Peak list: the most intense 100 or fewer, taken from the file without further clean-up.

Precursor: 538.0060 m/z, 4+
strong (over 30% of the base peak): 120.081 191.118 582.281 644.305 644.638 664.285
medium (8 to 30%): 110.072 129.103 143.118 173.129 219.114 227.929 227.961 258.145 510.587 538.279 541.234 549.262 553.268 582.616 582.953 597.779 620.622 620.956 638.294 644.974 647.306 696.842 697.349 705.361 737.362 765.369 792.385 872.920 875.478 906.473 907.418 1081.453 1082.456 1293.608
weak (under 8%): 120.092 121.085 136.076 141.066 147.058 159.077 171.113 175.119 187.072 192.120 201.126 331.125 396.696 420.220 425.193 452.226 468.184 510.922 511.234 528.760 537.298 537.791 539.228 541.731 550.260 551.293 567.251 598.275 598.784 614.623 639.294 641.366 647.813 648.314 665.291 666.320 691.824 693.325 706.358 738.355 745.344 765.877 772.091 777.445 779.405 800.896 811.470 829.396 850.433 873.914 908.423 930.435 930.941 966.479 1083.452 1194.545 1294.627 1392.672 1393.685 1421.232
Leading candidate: AFADSGAHVVIC[Propionamide]DKDESSAR
Confidence: 90%
Modifications: propionamide on C12
Elemental formula: C89H141N27O33S
Organism: Heterocephalus glaber
Precursor neutral mass: 2147.995 Da
Ions assigned: 175.119 y1, 420.220 y4, 549.262 y5, 664.285 y6, 792.385 y7, 396.696 y7++, 907.418 y8, 1081.453 y9, 541.234 y9++, 1194.545 y10, 597.779 y10++, 1293.608 y11, 647.306 y11++, 1392.672 y12, 696.842 y12++, 765.369 y13++, 510.587 y13+++, 800.896 y14++, 829.396 y15++, 553.268 y15+++, 872.920 y16++, 582.281 y16+++, 930.435 y17++, 620.622 y17+++, 644.305 y18+++, 693.325 y19+++, 219.114 b2, 638.294 y11-H2O++, 191.118 a2, 141.066 SA-H2O internal, 159.077 SA internal, 187.072 AD internal, 331.125 ADSG internal, 110.072 H immonium, 120.081 F immonium, 121.085 F immonium isotope, 192.120 a2 isotope, 510.922 y13+++ isotope, 541.731 y9++ isotope, 550.260 y5 isotope, 582.616 y16+++ isotope, 582.953 y16+++ 2nd isotope, 620.956 y17+++ isotope, 644.638 y18+++ isotope, 644.974 y18+++ 2nd isotope, 647.813 y11++ isotope, 648.314 y11++ 2nd isotope, 665.291 y6 isotope, 697.349 y12++ isotope, 765.877 y13++ isotope, 908.423 y8 isotope, 930.941 y17++ isotope, 1082.456 y9 isotope, 1083.452 y9 2nd isotope, 1393.685 y12 isotope

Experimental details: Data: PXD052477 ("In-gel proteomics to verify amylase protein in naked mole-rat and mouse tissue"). Species in the dataset: Mus musculus and Heterocephalus glaber. Experimental condition: extract: in-gel tryptic digest. Digestion was done with trypsin. The fragmentation method was HCD, and the measurements were made on Orbitrap Exploris 480.